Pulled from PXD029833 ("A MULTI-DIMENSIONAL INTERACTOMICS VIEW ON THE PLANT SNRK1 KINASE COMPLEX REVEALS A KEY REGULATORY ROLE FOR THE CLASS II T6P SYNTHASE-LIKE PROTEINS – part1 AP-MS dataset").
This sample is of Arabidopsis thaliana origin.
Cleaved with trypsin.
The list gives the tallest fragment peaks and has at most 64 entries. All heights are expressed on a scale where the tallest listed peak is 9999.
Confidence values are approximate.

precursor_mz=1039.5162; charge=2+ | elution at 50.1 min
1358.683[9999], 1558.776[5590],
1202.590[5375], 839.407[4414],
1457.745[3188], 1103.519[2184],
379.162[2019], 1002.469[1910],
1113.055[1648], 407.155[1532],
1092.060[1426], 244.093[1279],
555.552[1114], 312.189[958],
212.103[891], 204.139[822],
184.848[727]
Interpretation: DAGYLTVGVVTYPFSFEGR (firm, 99%)
Molecular formula: C97H140N22O29 | Theoretical neutral mass: 2077.0157 Da | Backbone bonds with an ion: 8 of 18 | Observed mass: 2077.018 Da | Order not shown by the fragments: D1-G3, L5-T6, G8-V9, P13-R19
Peak labels: 839.407 -> y7, 1002.469 -> y8, 1103.519 -> y9, 1202.590 -> y10, 1358.683 -> y12, 1457.745 -> y13, 244.093 -> b3, 407.155 -> b4, 379.162 -> a4